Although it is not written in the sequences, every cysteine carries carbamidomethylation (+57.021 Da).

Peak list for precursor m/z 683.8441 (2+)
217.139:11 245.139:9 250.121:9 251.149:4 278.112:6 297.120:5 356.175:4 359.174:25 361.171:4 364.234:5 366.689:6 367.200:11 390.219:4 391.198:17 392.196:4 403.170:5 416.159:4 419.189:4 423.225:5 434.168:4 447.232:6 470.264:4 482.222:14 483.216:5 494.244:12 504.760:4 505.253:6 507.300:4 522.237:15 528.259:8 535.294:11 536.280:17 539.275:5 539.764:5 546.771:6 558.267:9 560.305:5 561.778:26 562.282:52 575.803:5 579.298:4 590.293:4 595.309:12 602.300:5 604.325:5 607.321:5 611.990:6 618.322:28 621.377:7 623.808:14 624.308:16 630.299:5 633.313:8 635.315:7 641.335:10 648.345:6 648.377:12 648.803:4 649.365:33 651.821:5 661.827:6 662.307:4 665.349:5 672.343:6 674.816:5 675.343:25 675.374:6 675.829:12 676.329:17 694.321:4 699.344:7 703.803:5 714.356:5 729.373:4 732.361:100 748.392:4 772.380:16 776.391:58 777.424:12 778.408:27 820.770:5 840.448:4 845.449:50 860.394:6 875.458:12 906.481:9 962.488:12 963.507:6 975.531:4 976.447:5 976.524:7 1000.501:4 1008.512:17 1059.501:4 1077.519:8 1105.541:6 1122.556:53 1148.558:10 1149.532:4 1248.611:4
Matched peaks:
367.200: y3
482.222: y4
595.309: y5
732.361: y6
366.689: y6(2+)
845.449: y7
423.225: y7(2+)
1008.512: y8
504.760: y8(2+)
1122.556: y9
561.778: y9(2+)
618.322: y10(2+)
359.174: b3
522.237: b4
635.315: b5
772.380: b6
1000.501: b8
714.356: y6-H2O
1105.541: y9-NH3
217.139: a2
494.244: a4
364.234: int IHI
391.198: int INY
528.259: int NYIH
Sequence: MINYIHIDGYK (0.99)
Modifications: none | Theoretical neutral mass: 1365.6751 Da | Error: -1.1 ppm | Explained intensity: 41% | Neutral mass: 1365.674 Da | Order not shown by the fragments: G9-K11

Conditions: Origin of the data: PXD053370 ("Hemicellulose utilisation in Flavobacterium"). Sample species: Flavobacterium sp. F52. Experimental condition: strain: DSM2064 (UW101); material: whole cells; medium: minimal A medium with xyloglucan. Cleaved with trypsin. Source instrument: Orbitrap Fusion.